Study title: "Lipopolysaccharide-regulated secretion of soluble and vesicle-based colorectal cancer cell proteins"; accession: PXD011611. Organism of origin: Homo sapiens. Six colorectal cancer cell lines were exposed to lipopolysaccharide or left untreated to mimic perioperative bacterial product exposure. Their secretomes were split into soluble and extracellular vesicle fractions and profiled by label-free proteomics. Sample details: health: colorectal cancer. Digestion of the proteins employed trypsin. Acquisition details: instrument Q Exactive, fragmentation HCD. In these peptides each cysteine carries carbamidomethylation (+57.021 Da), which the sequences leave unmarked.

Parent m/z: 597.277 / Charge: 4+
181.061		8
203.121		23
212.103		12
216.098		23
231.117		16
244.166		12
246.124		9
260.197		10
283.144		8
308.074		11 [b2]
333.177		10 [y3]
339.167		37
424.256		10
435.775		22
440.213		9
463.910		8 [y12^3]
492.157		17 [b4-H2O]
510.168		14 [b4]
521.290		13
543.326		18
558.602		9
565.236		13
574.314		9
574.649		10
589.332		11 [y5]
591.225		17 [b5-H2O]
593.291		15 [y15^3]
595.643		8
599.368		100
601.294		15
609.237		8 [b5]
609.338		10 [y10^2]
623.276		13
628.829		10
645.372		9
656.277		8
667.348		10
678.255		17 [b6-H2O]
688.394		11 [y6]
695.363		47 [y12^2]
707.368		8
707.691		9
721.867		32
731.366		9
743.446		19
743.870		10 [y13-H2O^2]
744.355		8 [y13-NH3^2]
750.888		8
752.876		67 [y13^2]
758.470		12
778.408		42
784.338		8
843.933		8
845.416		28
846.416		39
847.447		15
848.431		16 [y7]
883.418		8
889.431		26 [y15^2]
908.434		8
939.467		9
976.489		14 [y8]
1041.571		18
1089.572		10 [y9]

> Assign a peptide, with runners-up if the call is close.
1. CM(ox)TTVSWDGDKLQCVQKGEK - 0.99

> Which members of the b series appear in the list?
b2, b4 and b5.

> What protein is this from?
Retinol-binding protein 1 (RBP1, P09455), residues 83 to 102.

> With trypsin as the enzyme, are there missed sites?
2 missed: after K11 and K17.